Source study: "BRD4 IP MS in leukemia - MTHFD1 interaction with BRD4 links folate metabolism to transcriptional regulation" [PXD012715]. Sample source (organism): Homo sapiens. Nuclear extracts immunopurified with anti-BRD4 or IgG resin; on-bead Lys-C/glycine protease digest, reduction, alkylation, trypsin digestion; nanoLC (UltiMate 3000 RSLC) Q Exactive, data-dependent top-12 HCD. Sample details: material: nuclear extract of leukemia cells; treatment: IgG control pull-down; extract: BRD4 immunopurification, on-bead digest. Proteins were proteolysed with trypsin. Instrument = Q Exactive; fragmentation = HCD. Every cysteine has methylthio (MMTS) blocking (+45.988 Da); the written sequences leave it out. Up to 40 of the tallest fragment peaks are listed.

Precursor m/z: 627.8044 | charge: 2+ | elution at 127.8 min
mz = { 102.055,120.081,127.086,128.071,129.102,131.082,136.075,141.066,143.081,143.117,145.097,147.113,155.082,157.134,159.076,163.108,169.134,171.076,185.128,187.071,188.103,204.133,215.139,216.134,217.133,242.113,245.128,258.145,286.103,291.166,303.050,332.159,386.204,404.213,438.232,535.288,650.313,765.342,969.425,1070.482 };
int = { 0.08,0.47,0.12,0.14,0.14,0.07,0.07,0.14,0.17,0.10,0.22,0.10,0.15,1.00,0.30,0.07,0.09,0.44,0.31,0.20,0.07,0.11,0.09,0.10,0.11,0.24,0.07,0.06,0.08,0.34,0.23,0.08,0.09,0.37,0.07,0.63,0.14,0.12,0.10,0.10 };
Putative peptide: AITGFDDPFSGK
Confidence: 0.99
Molecular formula: C57H83N13O19
Calculated mass: 1253.5928 Da
Mass error: +1.1 ppm
Cleavages seen: 9 of 11
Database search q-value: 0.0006
Organism: Homo sapiens
Precursor neutral mass: 1253.594 Da
Fragment matches:
Imm-F: 120.081
y1-H2O: 129.102
TG-CO internal: 131.082
TG-H2O internal: 141.066
y1: 147.113
a2: 157.134
TG internal: 159.076
b2: 185.128
y2: 204.133
IT internal: 215.139
PF-CO internal: 217.133
PF internal: 245.128
y3: 291.166
PFS internal: 332.159
y4: 438.232
y5: 535.288
y6: 650.313
y7: 765.342
y9: 969.425
y10: 1070.482